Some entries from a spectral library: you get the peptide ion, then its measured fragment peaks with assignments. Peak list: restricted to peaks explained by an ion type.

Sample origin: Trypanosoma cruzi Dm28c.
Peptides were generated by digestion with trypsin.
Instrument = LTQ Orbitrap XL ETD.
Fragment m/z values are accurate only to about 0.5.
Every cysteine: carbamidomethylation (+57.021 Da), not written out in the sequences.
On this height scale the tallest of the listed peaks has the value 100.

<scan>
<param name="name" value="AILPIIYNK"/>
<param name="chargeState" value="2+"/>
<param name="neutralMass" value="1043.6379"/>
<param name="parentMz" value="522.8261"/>
<moz>157.08 185.06 298.12 374.27 424.20 430.86 490.35 537.28 621.41 747.45 748.44 766.43 860.52 861.48</moz>
<ab>7 17 19 15 4 56 3 5 6 100 26 4 27 8</ab>
<annotation>"a2" "b2" "b3" "y6²⁺" "y3" "y7²⁺" "b5-H2O" "y4" "b6" "y6" "y6+i" "b7-H2O" "y7" "y7+i"</annotation>
</scan>
Estimated confidence: 99%

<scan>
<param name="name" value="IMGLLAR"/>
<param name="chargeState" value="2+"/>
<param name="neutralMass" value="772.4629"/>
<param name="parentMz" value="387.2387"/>
<moz>217.07 245.09 302.07 341.16 359.11 360.25 415.32 472.37 529.28 530.32 660.42 661.34</moz>
<ab>29 20 6 4 14 3 4 3 100 19 9 3</ab>
<annotation>"a2" "b2" "b3" "y3-H2O" "y3" "y3+i" "b4" "y4" "y5" "y5+i" "y6" "y6+i"</annotation>
</scan>
Estimated confidence: 99%

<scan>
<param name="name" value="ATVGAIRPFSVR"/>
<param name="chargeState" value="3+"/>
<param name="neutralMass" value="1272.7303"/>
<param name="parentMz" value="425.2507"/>
<moz>173.02 367.91 375.14 437.62 473.34 491.30 501.86 508.26 551.41 605.28</moz>
<ab>6 24 8 11 13 4 100 4 100 4</ab>
<annotation>"b2" "y10³⁺" "b8-H2O²⁺ or b8-NH3²⁺" "y7²⁺" "y8²⁺" "y4-NH3" "y9²⁺" "y4" "y10²⁺" "y5"</annotation>
</scan>
Estimated confidence: 99%

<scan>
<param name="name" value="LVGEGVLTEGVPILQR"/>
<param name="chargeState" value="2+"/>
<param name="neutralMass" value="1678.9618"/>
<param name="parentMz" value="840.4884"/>
<moz>416.25 537.38 555.25 626.39 627.42 650.45 668.38 725.39 726.27 734.50 751.50 782.48 783.51 880.49 898.44 911.52 912.47 937.43 955.52 1012.51 1013.54 1036.57 1054.53 1055.60 1125.64 1126.62 1281.72</moz>
<ab>8 8 8 100 19 8 10 15 6 10 5 50 15 5 8 27 8 7 5 47 21 19 30 13 34 18 9</ab>
<annotation>"y3" "b6-H2O" "b6" "y5" "y5+i" "b7-H2O" "b7" "y6" "y6+i" "y14²⁺" "b8-H2O" "y7" "y7+i" "b9-H2O" "b9" "y8" "y8+i" "b10-H2O" "b10" "y9" "y9+i" "b11-H2O" "b11" "b11+i" "y10" "y10+i" "y12"</annotation>
</scan>
Estimated confidence: 99%

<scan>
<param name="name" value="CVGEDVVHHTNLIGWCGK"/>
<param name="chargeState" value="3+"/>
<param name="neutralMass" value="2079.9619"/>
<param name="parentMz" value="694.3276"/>
<moz>260.18 593.38 607.30 608.23 661.72 711.54 720.42 721.44 761.11 818.61 883.20 902.69 911.71 947.49 961.11</moz>
<ab>4 5 14 5 8 3 6 3 12 13 9 17 100 3 3</ab>
<annotation>"b2" "y10²⁺" "y5" "y5+i" "y11²⁺" "y12²⁺" "y6" "y6+i" "y13²⁺" "y14²⁺" "y15²⁺" "y16-H2O²⁺" "y16²⁺" "y8" "y17²⁺"</annotation>
</scan>
Estimated confidence: 99%